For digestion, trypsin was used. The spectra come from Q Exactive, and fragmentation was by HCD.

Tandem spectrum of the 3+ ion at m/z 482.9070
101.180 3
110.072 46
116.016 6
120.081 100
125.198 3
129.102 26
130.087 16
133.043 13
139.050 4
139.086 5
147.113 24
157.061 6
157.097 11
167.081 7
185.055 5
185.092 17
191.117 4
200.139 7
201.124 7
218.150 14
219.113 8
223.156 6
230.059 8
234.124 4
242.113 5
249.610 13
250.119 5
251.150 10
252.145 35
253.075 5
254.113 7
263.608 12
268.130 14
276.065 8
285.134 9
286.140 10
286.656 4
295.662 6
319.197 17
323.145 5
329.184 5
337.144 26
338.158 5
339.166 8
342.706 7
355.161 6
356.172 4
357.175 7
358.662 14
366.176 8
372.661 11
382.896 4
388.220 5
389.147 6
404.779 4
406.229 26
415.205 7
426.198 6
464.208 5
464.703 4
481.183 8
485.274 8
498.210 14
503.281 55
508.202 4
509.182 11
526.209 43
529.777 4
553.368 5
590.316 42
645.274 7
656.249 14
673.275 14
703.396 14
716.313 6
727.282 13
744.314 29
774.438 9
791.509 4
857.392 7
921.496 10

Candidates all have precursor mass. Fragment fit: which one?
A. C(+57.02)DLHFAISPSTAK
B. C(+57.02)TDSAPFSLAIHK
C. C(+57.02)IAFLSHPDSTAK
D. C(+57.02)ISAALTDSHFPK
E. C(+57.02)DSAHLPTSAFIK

A = C(+57.02)DLHFAISPSTAK. Matched b and y ions stand at 21 for A, 1 for B, 5 for C, 1 for D and 2 for E.

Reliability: high
Identified fragments: {"y1 +K": 147.113, "y2 +A": 218.150, "y3 +T": 319.197, "y4 +S": 406.229, "y5 +P": 503.281, "y5²⁺": 252.145, "y6 +S": 590.316, "y6²⁺": 295.662, "y7 +I": 703.396, "y8 +A": 774.438, "y9 +F": 921.496, "y10²⁺ +H": 529.777, "b2 +C(+57.02)D": 276.065, "b3 +L": 389.147, "b4 +H": 526.209, "b4²⁺": 263.608, "b5 +F": 673.275, "b5²⁺": 337.144, "b6 +A": 744.314, "b6²⁺": 372.661, "b7 +I": 857.392, "y1-H2O": 129.102, "y1-NH3": 130.087, "y2-H2O": 200.139, "y2-NH3": 201.124, "y4-H2O": 388.220, "y5-H2O": 485.274, "y6-H2O²⁺": 286.656, "b4-H2O": 508.202, "a1": 133.043, "a4": 498.210, "int(SP-CO)": 157.097, "int(SP-H2O)": 167.081, "int(SP)": 185.092, "int(FA-CO)": 191.117, "int(FA)": 219.113, "int(LH-CO)": 223.156, "int(LH)": 251.150, "int(PST-H2O)": 268.130, "int(HF)": 285.134, "int(PST)": 286.140, "int(HFA)": 356.172, "int(PSTA)": 357.175, "int(DLH)": 366.176, "imm(H)": 110.072, "imm(F)": 120.081}